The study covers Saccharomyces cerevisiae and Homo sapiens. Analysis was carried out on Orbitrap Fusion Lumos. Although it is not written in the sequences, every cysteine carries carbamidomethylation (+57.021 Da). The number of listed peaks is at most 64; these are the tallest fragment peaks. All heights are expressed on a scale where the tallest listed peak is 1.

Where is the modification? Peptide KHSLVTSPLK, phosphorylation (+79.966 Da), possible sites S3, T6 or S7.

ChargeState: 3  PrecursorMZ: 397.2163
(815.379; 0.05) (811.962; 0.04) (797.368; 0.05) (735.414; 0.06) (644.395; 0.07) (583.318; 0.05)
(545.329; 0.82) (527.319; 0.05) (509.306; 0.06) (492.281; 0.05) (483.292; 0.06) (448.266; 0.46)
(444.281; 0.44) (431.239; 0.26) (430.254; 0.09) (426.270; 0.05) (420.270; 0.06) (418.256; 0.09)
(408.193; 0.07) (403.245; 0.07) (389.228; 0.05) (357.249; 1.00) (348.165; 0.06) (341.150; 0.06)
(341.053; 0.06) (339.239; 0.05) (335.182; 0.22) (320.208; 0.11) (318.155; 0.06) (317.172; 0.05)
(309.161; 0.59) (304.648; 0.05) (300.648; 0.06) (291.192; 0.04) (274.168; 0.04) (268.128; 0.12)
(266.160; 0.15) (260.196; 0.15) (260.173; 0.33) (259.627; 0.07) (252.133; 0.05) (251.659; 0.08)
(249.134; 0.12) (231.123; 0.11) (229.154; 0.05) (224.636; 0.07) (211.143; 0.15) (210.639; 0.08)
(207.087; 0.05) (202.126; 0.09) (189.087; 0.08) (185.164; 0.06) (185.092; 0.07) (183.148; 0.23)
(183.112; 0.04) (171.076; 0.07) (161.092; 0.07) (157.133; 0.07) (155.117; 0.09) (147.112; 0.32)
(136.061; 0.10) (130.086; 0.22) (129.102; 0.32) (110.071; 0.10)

The evidence from y5 at 545.329 and y6 at 644.395 fits S3 and not T6. Ion(s) y4 at 444.281, y5 at 545.329 and y6 at 644.395: match for S3, no match for S7. The site turns out to be S3: KHS[Phospho]LVTSPLK.

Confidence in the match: very high
Fragment ions:
* 147.11 = y1
* 260.20 = y2
* 357.25 = y3
* 444.28 = y4
* 545.33 = y5
* 644.40 = y6
* 266.16 = b2
* 129.10 = y1-H2O
* 130.09 = y1-NH3
* 339.24 = y3-H2O
* 426.27 = y4-H2O
* 527.32 = y5-H2O
* 249.13 = b2-NH3
* 335.18 = b3-H3PO4
* 448.27 = b4-H3PO4
* 224.64 = b4-H3PO4++
* 274.17 = b5-H3PO4++
* 735.41 = b7-H3PO4
* 815.38 = b7-H2O
* 408.19 = b7-H2O++
* 161.09 = internal TS-CO
* 171.08 = internal TS-H2O
* 183.15 = internal PL-CO
* 185.09 = internal SP
* 189.09 = internal TS
* 211.14 = internal PL
* 110.07 = imm(H)